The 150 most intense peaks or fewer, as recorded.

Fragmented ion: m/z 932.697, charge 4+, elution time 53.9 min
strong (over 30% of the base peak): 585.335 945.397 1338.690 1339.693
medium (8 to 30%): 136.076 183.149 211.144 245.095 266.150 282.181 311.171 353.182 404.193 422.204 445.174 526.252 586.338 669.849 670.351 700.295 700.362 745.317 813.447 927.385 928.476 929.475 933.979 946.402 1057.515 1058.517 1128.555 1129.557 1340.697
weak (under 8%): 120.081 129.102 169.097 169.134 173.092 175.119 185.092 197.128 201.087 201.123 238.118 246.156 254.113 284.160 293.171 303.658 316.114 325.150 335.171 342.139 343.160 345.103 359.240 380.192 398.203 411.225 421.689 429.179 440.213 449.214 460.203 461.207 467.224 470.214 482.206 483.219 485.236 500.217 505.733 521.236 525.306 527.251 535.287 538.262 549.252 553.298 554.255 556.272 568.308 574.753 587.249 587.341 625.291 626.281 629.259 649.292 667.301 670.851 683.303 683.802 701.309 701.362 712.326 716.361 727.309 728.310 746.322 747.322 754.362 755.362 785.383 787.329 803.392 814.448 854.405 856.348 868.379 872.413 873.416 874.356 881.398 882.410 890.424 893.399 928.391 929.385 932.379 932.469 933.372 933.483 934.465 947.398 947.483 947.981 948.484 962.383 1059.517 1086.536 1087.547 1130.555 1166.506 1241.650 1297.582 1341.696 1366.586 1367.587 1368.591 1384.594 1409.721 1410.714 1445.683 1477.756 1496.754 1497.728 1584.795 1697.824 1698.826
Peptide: AEPM[+15.9949]PSASSAPPASSLYSSPVNSSAPLAEDIDPELAR (0.99)
Modified residues: oxidation on M4
Molecular formula: C159H251N41O60S
Explained intensity: 75%
Backbone bonds with an ion: 23 of 36
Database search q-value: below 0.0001
Protein: Hepatocyte growth factor-regulated tyrosine kinase substrate (HGS, O14964)
Protein positions: 292-328
Protein's organism: Homo sapiens
Peaks accounted for: y(5) at 585.34, y(12) at 1338.69, y(12) M+1 at 1339.69, b(10) at 945.40, y(5) M+1 at 586.34, y(9) at 1057.52, y(10) at 1128.56, y(6) at 700.36, int PM[+15.9949] at 245.10, y(8) at 928.48, y(12)++ at 669.85, b(10) M+1 at 946.40, y(7) at 813.45, y(12) M+2 at 1340.70, y(12)++ M+1 at 670.35, y(10) M+1 at 1129.56, int PL-CO at 183.15, b(10)-H2O at 927.39, y(9) M+1 at 1058.52, b(7) at 700.30, int PVN at 311.17, int PL at 211.14, int PLAED at 526.25, y(8) M+1 at 929.48, Y immonium at 136.08, int APP at 266.15, b(4) at 445.17, int SAPP at 353.18, int APL at 282.18, int SPVN at 398.20, y(3) at 359.24, y(1) at 175.12, y(6) M+1 at 701.36, int PLAE at 411.23, y(7) M+1 at 814.45, int PV-CO at 169.13, y(13) at 1409.72, y(12)++ M+2 at 670.85, b(2) at 201.09, b(10) M+2 at 947.40, y(10)-NH3++ at 556.27, y(12) M+3 at 1341.70, int PM[+15.9949]PSAS at 587.25, y(10) M+2 at 1130.56, y(2) at 246.16, y(9) M+2 at 1059.52, int PVNSS at 485.24, y(5) M+2 at 587.34, y(18)++ M+1 at 947.98, b(15)-H2O at 1366.59, int PPASSL at 553.30, y(14) at 1496.75, int PV at 197.13, y(18)++ at 947.48, int PM[+15.9949]PSA at 500.22, b(10)-CH4SO at 881.40, b(8) at 787.33, a(2) at 173.09, int PPASS at 440.21, int PM[+15.9949]PS at 429.18, b(14) at 1297.58, y(18)++ M+2 at 948.48, y(13) M+1 at 1410.71, b(15)-H2O M+1 at 1367.59, int PSAS at 343.16, y(16) M+1 at 1698.83, b(10)-H2O M+1 at 928.39, int PS at 185.09, b(9) at 874.36, y(5)++ at 293.17, b(6) at 629.26, int SL at 201.12, b(10)-CH4SO M+1 at 882.41, y(5)-NH3 at 568.31, int AED at 316.11, int PLAED M+1 at 527.25, int AP at 169.10, b(15)-H2O M+2 at 1368.59, b(15) at 1384.59, y(16) at 1697.82, b(9)-H2O at 856.35, int SPV at 284.16

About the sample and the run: Antibody cross-linked to CNBr-activated Sepharose 4B, pull-down from membrane or nuclear extracts; target band excised from Coomassie-stained SDS-PAGE, in-gel digested; LC-MS/MS on Q Exactive or LTQ Orbitrap Velos. Enzymatic digestion was performed using trypsin. Ions fragmented via HCD.